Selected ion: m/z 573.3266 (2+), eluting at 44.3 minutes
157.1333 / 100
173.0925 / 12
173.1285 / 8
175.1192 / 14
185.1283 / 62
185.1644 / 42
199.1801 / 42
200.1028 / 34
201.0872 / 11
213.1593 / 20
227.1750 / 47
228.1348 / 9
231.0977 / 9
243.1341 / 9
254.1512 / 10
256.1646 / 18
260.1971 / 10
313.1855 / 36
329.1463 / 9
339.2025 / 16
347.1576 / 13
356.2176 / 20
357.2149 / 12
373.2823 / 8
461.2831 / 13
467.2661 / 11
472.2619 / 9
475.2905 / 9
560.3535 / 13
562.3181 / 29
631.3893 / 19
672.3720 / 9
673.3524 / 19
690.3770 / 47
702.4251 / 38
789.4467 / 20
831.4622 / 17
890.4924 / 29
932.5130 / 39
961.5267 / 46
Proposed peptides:
1) AIATVQSSAAVK - fairly confident, 90%
Mods: none; Monoisotopic mass: 1144.6452 Da; Intensity explained: 48%; Bonds covered: 6 of 11; Protein: Electron transfer flavoprotein subunit alpha (etfA, Q9HZP7); Protein positions: 132-143; Observed mass: 1144.639 Da; Termini: one end was not made by the enzyme; Residues whose order the peaks leave open: A1-I2, S8-K12
Assignments: 157.1333 a2; 173.0925 internal AT; 185.1283 b2; 228.1348 internal VQ; 256.1646 b3; 339.2025 b4-18; 357.2149 b4; 472.2619 y10-18(2+); 475.2905 y5; 562.3181 y6; 672.3720 y7-18; 673.3524 y7-17; 690.3770 y7; 789.4467 y8; 890.4924 y9; 961.5267 y10

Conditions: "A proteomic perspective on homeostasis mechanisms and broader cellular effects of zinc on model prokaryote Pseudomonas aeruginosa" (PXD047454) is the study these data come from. organism=Pseudomonas aeruginosa PAO1. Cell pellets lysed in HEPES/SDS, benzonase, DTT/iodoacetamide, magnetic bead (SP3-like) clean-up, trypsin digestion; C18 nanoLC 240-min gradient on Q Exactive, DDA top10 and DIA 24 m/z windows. Sample details: material: cells; medium: M9 minimal medium; time: 16 h (mid-log phase). Cleavage enzyme: trypsin. The measurements were made on Q Exactive.